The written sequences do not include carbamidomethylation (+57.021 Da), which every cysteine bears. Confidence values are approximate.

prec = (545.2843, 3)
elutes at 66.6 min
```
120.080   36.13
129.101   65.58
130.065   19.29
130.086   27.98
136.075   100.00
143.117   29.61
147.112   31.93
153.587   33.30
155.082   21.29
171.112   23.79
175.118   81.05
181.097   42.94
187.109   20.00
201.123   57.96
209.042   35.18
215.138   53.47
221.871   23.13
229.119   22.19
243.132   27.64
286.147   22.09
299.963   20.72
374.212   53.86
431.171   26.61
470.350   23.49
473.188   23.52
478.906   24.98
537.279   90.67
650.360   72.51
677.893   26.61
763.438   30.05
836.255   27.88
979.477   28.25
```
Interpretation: IEDDVTPTLLYAQR
How sure: 99%
Other contenders: -
Formula: C72H116N18O25 | Theoretical neutral mass: 1632.8359 Da | Intensity explained: 50% | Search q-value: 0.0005 | Protein match: EfeO-type cupredoxin-like domain-containing protein (NITMOv2_4044, A0A0K2GHJ8) | Taxon: Nitrospira moscoviensis | Measured neutral mass: 1632.831 Da | Residues whose order the peaks leave open: I1-E2, V5-T8, A12-Q13
What each peak is:
```
120.080   36.13 ?
129.101   65.58 ?
130.065   19.29 ?
130.086   27.98 ?
136.075   100.00 Y immonium
143.117   29.61 ?
147.112   31.93 ?
153.587   33.30 ?
155.082   21.29 ?
171.112   23.79 ?
175.118   81.05 y1
181.097   42.94 ?
187.109   20.00 ?
201.123   57.96 internal VT
209.042   35.18 ?
215.138   53.47 a2
221.871   23.13 ?
229.119   22.19 ?
243.132   27.64 b2
286.147   22.09 y2-NH3
299.963   20.72 ?
374.212   53.86 y3
431.171   26.61 ?
470.350   23.49 ?
473.188   23.52 b4
478.906   24.98 ?
537.279   90.67 y4
650.360   72.51 y5
677.893   26.61 ?
763.438   30.05 y6
836.255   27.88 ?
979.477   28.25 ?
```

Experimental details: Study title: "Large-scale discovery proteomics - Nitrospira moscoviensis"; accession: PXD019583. The sample was obtained from Nitrospira moscoviensis. Experimental condition: run type: fraction series; strain: M-1; genome: NZ_CP011801.1; material: cells; medium: NOB mineral salts medium with nitrite; setting: membrane bioreactor, steady state; extract: soluble protein fraction, high pH reversed-phase fractionated; fraction: high pH fraction 3. Cleaved with trypsin. Instrument used: Q Exactive.